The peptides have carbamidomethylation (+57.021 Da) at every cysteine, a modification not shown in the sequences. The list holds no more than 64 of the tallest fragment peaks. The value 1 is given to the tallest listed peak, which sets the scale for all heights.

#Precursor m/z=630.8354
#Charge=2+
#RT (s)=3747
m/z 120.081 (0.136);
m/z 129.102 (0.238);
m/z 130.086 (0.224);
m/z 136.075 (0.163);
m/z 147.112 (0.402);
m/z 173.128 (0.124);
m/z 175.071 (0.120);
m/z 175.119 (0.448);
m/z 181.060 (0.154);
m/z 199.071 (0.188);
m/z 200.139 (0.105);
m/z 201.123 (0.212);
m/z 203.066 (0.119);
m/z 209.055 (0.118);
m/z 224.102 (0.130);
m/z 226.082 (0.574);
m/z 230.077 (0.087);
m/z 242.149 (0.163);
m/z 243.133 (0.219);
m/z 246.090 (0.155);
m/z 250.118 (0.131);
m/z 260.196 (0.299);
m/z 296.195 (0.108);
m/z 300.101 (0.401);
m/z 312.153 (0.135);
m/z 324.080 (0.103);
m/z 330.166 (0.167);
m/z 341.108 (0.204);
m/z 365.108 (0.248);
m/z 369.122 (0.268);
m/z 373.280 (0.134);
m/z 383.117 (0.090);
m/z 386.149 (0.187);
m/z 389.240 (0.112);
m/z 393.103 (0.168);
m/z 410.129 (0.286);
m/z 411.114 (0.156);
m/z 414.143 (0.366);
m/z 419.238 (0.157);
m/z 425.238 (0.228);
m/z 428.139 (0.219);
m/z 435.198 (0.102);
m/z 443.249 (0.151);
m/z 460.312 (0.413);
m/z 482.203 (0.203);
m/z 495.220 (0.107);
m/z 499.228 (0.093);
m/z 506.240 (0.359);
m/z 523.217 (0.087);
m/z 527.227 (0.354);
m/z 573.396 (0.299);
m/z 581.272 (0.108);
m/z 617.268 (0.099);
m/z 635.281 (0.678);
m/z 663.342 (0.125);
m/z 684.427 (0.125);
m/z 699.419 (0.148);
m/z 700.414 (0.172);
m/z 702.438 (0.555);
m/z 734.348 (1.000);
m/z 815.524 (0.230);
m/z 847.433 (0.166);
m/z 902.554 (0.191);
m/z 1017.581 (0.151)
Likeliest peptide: ENDSLEISLIK
Est. probability: 0.99
Other contenders: none found
PTMs: none | Intensity explained: 33% | Cleavages seen: 9 of 10 | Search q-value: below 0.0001 | Precursor neutral mass: 1259.656 Da
Assignments: 129.10: y1-H2O | 130.09: y1-NH3 | 147.11: y1 | 226.08: b2-H2O | 260.20: y2 | 312.15: internal-SLE-H2O | 330.17: internal-SLE | 341.11: b3-H2O | 373.28: y3 | 428.14: b4-H2O | 443.25: internal-SLEI | 460.31: y4 | 573.40: y5 | 684.43: y6-H2O | 702.44: y6 | 815.52: y7 | 902.55: y8 | 1017.58: y9

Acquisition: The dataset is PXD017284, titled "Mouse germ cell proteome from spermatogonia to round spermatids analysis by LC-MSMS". Taxonomy: Mus musculus. Experimental condition: material: male germ cells; time: round spermatids; fraction: fraction 1. Peptides were generated by digestion with trypsin. MS2 spectra: HCD, acquired on Q Exactive HF.